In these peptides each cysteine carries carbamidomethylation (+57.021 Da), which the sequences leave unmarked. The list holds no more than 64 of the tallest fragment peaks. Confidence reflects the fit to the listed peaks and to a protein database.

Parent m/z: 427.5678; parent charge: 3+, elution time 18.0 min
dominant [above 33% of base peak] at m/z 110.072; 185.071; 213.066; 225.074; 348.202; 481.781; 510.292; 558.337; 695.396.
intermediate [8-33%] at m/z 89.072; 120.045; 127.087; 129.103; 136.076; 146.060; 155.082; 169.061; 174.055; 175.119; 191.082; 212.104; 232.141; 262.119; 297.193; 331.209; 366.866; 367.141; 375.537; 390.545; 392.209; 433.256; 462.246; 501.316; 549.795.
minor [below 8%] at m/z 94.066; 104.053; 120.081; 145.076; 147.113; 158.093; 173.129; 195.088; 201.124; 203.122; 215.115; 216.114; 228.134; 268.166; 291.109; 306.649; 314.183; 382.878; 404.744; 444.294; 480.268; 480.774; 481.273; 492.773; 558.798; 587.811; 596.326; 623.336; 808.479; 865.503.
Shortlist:
* AW(kyn)GPGLHGGIVGR	high, 90%
PTMs: oxidation to kynurenine on W2; Elemental formula: C57H89N19O15; Theoretical neutral mass: 1279.6786 Da; Mass error: +2.4 ppm; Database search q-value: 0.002; Source protein: Filamin-B (FLNB, O75369); Location: 554-566; Taxon: Homo sapiens; Observed mass: 1279.682 Da
Peaks accounted for:
y1: 175.119
y2: 232.141
y3: 331.209
y4: 444.294
y5: 501.316
y6: 558.337
y7: 695.396
y7(2+): 348.202
y8: 808.479
y8(2+): 404.744
y9: 865.503
y9(2+): 433.256
y10(2+): 481.781
y11(2+): 510.292
b2: 262.119
y1-17: 158.093
y2-17: 215.115
y3-17: 314.183
GP-28 internal: 127.087
GP internal: 155.082
HG internal: 195.088
GPG internal: 212.104
GGI internal: 228.134
PGL internal: 268.166
PGLHG internal: 462.246
imm H: 110.072

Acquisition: Sample species: Homo sapiens. Cleaved with trypsin. MS instrument: Orbitrap Eclipse | fragmentation: HCD.